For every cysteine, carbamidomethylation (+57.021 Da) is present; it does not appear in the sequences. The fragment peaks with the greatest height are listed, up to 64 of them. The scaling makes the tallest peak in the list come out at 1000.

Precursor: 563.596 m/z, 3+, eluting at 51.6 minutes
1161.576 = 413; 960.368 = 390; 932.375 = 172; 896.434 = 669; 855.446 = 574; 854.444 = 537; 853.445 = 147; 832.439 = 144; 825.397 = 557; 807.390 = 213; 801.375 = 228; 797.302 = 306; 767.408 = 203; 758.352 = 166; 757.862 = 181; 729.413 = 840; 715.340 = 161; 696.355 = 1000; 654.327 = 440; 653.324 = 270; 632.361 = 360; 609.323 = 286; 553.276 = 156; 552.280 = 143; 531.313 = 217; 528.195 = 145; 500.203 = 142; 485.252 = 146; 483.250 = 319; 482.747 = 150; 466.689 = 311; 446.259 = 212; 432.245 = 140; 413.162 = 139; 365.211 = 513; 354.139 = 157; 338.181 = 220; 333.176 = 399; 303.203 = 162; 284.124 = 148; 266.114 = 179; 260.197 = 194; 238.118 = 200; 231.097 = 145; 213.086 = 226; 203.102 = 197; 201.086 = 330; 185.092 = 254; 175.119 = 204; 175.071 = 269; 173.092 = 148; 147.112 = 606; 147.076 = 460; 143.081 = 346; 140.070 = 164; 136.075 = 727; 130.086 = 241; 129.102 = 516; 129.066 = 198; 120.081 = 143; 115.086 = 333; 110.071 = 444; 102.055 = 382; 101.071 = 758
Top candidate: SSDTHPDGYPTVEGVK
Probability correct: 99%
Mods: none
Calculated monoisotopic mass: 1687.7689 Da
Intensity explained: 39%
Bonds covered: 10 of 15
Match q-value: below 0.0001
Precursor neutral mass: 1687.766 Da
Peak annotations: 102.055 -> imm. E, 110.071 -> imm. H, 129.102 -> y1-18, 130.086 -> y1-17, 136.075 -> imm. Y, 147.076 -> a2, 147.112 -> y1, 175.071 -> b2, 303.203 -> y3, 354.139 -> int DTH, 365.211 -> y7(2+), 432.245 -> y4, 531.313 -> y5, 632.361 -> y6, 729.413 -> y7, 757.862 -> y14(2+), 797.302 -> b8, 801.375 -> y15(2+), 932.375 -> a9, 960.368 -> b9, 1161.576 -> y11
Apparently also in the isolation window: ETAESYLGEK, 2+, precursor 563.77. Ions: 231.097 -> b2, 333.176 -> y3, 446.259 -> y4, 609.323 -> y5, 696.355 -> y6, 825.397 -> y7, 896.434 -> y8

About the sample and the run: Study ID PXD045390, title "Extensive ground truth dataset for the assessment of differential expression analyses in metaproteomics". Proteins were cut into peptides with trypsin. Fragmentation by HCD; spectra measured on Orbitrap Exploris 480.